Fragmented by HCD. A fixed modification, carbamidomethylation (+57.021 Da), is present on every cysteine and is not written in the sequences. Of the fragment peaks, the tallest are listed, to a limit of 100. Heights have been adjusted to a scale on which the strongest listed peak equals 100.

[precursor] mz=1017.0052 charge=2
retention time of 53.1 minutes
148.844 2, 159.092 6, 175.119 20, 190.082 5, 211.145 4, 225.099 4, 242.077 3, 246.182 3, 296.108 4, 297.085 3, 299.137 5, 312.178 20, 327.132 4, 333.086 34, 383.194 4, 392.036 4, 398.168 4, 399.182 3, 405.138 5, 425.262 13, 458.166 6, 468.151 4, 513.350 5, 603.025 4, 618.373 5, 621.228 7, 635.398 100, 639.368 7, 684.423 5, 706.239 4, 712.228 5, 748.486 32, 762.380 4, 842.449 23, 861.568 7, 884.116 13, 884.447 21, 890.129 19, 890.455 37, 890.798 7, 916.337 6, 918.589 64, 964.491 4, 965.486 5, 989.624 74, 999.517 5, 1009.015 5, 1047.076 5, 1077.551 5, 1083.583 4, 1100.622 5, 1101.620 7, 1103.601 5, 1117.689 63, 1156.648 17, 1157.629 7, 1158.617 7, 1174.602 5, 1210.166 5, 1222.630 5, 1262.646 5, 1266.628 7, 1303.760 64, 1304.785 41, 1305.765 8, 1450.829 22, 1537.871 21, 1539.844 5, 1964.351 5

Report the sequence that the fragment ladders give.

The uncharged mass of the precursor at m/z 1017.0052 (2+) is 2031.996 Da.

The y series is read from the C-terminus and starts from water plus a proton (19.018):
y1 175.119: +156.101 = R
y2 312.178: +137.059 = H
y3 425.262: +113.084 = L/I
y5 635.398: +210.136 = a gap (could be L/I + P, in either order)
y6 748.486: +113.088 = L/I
y7 861.568: +113.082 = L/I
y8 918.589: +57.021 = G
y9 989.624: +71.035 = A
y10 1117.689: +128.065 = Q
y11 1303.760: +186.071 = W
y12 1450.829: +147.069 = F
y13 1537.871: +87.042 = S
Last y ion to whole peptide (MH+): 495.13 = a gap of unknown composition

b series, read from the N-terminus, starting from a proton (1.007):
b 333.086: +332.079 = a gap of unknown composition
b 916.337: +583.251 = a gap of unknown composition

Between the cleavages of b 333.086 and y 1537.871, by the precursor mass: 163.05 = Y

These singly charged ions give only part of the sequence: [332.079 Da]YSFWQAGLL[210.136 Da]LHR. L stands for leucine or isoleucine, which have the same mass.

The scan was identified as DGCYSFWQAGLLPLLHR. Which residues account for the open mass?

332.079 = DGC(cam) (calculated 332.079)
210.136 = PL (calculated 210.137)
Total: 2031.999 Da calculated, 2031.996 Da from the precursor.

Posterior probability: 99%
Matched peaks: 159.092: imm W, 175.119: y1, 211.145: int(LP), 312.178: y2, 333.086: b3, 398.168: int(YSF), 425.262: y3, 618.373: y5-17, 635.398: y5, 748.486: y6, 842.449: y14-17^2+, 861.568: y7, 916.337: b7, 918.589: y8, 989.624: y9, 1117.689: y10, 1303.760: y11, 1450.829: y12, 1537.871: y13